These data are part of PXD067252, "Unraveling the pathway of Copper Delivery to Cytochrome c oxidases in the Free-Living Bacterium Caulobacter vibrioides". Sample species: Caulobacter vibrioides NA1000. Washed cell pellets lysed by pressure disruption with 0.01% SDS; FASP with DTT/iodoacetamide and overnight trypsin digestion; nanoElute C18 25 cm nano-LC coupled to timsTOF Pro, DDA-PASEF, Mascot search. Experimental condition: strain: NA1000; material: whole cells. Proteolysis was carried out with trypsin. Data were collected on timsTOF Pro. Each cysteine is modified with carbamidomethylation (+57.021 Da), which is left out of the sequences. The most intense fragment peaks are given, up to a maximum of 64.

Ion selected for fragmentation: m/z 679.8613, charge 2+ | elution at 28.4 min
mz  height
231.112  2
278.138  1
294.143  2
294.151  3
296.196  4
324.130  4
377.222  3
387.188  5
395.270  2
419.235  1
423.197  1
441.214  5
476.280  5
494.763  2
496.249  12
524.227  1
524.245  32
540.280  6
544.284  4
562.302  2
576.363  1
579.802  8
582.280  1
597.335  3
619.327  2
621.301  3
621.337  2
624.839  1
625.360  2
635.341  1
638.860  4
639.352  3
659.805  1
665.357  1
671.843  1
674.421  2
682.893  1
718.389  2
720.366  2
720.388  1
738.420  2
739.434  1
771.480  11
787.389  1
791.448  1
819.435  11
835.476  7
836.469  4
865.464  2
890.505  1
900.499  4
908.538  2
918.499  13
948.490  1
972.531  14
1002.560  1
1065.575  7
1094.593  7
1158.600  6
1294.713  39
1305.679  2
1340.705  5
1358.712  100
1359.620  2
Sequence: TVADHPVVVFM[Oxidation]K (prob. 99%)
PTMs: oxidation on M11
Molecular formula: C62H99N15O17S
Calculated mass: 1357.7064 Da
Precursor mass error: +1.2 ppm
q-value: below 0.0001
Precursor neutral mass: 1357.708 Da
Order taken from the database: T1-V2, M11-K12
Peak labels: y2 at 294.151 | y3 at 441.214 | y4 at 540.280 | y5 at 639.352 | y6 at 738.420 | y7 at 835.476 | y8 at 972.531 | y9++ at 544.284 | y10 at 1158.600 | y10++ at 579.802 | b4 at 387.188 | b5 at 524.245 | b6 at 621.301 | b7 at 720.366 | b8 at 819.435 | b9 at 918.499 | b10 at 1065.575 | y6-CH4SO at 674.421 | y7-CH4SO at 771.480 | y8-CH4SO at 908.538 | y10-CH4SO at 1094.593 | b9-H2O at 900.499 | a5 at 496.249 | a9 at 890.505 | parent at 1358.712 | int PVV at 296.196 | int ADH at 324.130 | int VADH at 423.197